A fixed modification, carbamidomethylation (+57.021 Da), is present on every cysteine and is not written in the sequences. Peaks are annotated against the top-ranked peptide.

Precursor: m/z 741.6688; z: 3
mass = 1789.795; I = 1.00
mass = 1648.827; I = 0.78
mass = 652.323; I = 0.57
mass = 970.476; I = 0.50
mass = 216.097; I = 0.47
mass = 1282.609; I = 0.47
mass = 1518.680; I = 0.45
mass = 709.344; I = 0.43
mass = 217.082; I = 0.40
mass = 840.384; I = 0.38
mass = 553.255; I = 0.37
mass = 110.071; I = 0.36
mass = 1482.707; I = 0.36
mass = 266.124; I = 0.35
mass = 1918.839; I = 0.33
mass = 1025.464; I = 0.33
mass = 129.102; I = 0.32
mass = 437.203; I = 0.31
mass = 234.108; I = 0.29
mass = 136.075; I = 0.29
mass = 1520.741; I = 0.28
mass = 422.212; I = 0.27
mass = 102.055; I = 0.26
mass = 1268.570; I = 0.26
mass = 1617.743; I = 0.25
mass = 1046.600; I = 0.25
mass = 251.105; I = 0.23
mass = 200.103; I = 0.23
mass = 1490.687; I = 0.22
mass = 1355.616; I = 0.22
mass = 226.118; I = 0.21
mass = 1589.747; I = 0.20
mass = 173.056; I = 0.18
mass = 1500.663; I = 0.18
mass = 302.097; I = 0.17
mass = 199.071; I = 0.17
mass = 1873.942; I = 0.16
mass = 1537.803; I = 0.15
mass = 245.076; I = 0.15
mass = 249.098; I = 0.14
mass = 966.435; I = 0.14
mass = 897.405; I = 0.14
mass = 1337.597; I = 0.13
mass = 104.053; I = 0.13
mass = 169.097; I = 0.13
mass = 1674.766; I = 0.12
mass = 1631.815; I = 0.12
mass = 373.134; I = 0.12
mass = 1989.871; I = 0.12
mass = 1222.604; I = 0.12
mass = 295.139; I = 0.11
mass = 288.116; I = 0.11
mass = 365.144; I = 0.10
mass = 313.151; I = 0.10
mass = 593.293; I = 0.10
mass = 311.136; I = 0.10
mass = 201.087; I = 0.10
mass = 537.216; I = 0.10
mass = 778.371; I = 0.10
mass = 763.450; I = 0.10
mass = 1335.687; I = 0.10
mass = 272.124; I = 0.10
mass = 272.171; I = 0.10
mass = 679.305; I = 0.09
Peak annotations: 234.108 y2 +QS; 266.124 b2 +HQ; 422.212 b4 +GV; 553.255 b5 +M; 652.323 b6 +V; 709.344 b7 +G; 840.384 b8 +M; 897.405 b9 +G; 1025.464 b10 +Q; 1355.616 b13 +KDS; 1518.680 b14 +Y; 1617.743 b15 +V; 1674.766 b16 +G; 1789.795 b17 +D; 1918.839 b18 +E; 1989.871 b19 +A; 216.097 y2-18; 217.082 y2-17; 288.116 y3-17; 249.098 b2-17; 1337.597 b13-18; 1500.663 b14-18; 1490.687 a14; 1589.747 a15; 173.056 GD internal; 200.103 AQ internal; 201.087 EA internal; 245.076 DE internal; 251.105 SY internal; 272.124 VGD internal; 302.097 GDE internal; 373.134 GDEA internal; 102.055 immonium E; 104.053 immonium M; 110.071 immonium H; 136.075 immonium Y
Proposed sequence: HQGVMVGMGQKDSYVGDEAQS
Conf.: high
Alternatives: n/a
PTMs: none | Elemental formula: C91H143N27O34S2 | Calculated mass: 2221.9732 Da | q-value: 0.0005

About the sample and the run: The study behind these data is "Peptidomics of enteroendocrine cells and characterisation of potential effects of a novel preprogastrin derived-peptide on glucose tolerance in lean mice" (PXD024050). Taxonomy: Mus musculus. Protease: none. Instrument for these spectra: Q Exactive.